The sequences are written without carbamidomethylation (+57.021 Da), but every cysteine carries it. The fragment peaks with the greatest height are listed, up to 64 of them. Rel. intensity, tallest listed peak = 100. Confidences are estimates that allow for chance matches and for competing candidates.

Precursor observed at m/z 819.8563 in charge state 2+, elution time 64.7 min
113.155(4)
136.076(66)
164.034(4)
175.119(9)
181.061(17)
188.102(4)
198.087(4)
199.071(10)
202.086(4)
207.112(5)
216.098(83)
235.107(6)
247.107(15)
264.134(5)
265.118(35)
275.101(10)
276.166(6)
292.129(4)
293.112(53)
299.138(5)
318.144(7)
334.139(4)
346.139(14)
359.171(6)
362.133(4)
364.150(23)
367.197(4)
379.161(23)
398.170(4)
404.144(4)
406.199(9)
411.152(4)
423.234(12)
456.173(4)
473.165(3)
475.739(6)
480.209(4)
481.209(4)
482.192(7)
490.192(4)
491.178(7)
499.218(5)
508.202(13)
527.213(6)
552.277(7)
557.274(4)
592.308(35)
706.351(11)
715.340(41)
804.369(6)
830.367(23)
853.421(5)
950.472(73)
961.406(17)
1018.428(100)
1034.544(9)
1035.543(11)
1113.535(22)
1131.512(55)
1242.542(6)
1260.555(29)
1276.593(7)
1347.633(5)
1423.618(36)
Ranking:
- SQYELGMDYEFTR, very strong
Chemical formula: C72H103N17O25S; Precursor error: -3.1 ppm; Protein: OprO/OprP family protein (PBR_2217, D8DWY9); Observed mass: 1637.698 Da; Order not fixed by the main ion series: S1-Q2
Assigned peaks: {"136.08": "imm(Y)", "175.12": "y1", "188.10": "a2", "198.09": "b2-H2O", "199.07": "b2-NH3", "216.10": "b2", "264.13": "internal-QY-CO", "276.17": "y2", "292.13": "internal-QY", "362.13": "b3-NH3", "379.16": "b3", "406.20": "internal-YEL", "423.23": "y3", "480.21": "a4", "481.21": "y7++", "490.19": "b4-H2O", "491.18": "b4-NH3", "508.20": "b4", "552.28": "y4", "715.34": "y5", "830.37": "y6", "961.41": "y7", "1018.43": "y8", "1131.51": "y9", "1242.54": "y10-H2O", "1260.56": "y10", "1423.62": "y11"}
Likely interfering peptide: EYAYYPFNPQGYK (2+, m/z 820.37): b2 293.11, b3 364.15, y3 367.20, b4 527.21, y5 592.31, y6 706.35, y7 853.42, y8 950.47, y9 1113.54, y10 1276.59, y11 1347.63

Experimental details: The sample under study is from Segatella baroniae B14. Cleavage enzyme: trypsin. MS instrument: Q Exactive HF | fragmentation: HCD.